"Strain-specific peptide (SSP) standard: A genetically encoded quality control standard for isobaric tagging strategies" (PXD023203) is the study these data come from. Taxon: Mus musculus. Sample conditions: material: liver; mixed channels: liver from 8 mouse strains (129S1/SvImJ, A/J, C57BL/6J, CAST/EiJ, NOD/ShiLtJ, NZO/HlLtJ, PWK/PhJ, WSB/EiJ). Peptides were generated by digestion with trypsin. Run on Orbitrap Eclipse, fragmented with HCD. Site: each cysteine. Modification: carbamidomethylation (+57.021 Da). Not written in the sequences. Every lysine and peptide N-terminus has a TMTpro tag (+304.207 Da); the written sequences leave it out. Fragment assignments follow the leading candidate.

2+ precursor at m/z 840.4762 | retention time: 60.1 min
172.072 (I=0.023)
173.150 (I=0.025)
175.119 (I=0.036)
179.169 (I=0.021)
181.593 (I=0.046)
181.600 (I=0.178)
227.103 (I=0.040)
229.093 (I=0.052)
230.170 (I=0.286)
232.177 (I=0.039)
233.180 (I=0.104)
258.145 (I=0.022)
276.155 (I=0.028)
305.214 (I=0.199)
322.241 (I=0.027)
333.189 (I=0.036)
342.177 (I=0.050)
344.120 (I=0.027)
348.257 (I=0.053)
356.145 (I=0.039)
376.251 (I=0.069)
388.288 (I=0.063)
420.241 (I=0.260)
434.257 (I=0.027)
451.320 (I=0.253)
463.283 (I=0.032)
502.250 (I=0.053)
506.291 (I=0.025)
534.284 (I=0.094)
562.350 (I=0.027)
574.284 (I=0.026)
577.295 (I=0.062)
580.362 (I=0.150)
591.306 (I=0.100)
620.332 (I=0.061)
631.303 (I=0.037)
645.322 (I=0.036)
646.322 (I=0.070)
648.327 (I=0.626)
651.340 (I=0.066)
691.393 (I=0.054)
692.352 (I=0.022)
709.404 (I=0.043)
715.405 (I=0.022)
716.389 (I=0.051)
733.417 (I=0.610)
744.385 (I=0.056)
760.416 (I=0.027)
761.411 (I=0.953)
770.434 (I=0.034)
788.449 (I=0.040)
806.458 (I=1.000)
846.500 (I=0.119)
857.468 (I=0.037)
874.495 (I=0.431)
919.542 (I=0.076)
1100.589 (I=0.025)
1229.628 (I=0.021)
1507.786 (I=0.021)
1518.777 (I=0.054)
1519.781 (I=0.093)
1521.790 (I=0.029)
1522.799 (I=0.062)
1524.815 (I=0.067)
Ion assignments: 172.072 = internal-NG; 227.103 = internal-PE; 229.093 = internal-NGG; 305.214 = whole tag; 342.177 = internal-NGGL; 356.145 = internal-PEE; 420.241 = b1; 451.320 = y1; 506.291 = a2; 534.284 = b2; 562.350 = y2-H2O; 574.284 = b3-NH3; 580.362 = y2; 591.306 = b3; 620.332 = a4; 631.303 = b4-NH3; 648.327 = b4; 691.393 = y3-H2O; 709.404 = y3; 733.417 = a5; 744.385 = b5-NH3; 761.411 = b5; 788.449 = y4-H2O; 806.458 = y4; 846.500 = a6; 857.468 = b6-NH3; 874.495 = b6; 919.542 = y5; 1100.589 = b8; 1229.628 = b9
Hits:
  DNGGLIPEEK | 0.99
Modified residues: only the fixed ones
Molecular formula: C61[13C]14H124N14[15N]4O24
Calculated mass: 1678.9387 Da
Mass error: -0.5 ppm
Bond coverage: 9 of 9
Neutral mass: 1678.938 Da
Stretches of unproven order: none